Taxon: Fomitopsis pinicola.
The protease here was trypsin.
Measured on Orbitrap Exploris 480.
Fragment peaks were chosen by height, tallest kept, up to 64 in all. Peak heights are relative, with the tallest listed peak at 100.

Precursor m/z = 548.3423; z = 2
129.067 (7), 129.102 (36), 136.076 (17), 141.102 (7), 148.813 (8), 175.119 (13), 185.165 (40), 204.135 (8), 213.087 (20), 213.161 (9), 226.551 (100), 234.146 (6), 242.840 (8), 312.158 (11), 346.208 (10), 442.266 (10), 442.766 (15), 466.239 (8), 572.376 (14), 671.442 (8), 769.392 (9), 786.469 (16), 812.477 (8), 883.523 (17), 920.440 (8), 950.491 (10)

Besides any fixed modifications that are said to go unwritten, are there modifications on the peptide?
Negative.

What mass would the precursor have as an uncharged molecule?
The neutral mass is 1094.670 Da, from (m/z − 1.00728) × 2.

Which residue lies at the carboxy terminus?
Lysine, K.

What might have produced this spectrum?
IVPDVLLAAGK
Match confidence: 99%

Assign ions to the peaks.
204.135 y2 +GK | 346.208 y4 +AA | 572.376 y6 +LL | 671.442 y7 +V | 786.469 y8 +D | 883.523 y9 +P | 442.266 y9++ | 213.161 b2 +IV | 129.102 y1-H2O | 185.165 a2

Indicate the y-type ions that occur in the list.
y2, y4, y6, y7, y8 and y9.

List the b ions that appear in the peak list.
b2.

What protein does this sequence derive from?
Citrate synthase (FOMPIDRAFT_1026469, S8DQV0, Fomitopsis schrenkii), residues 382 to 392.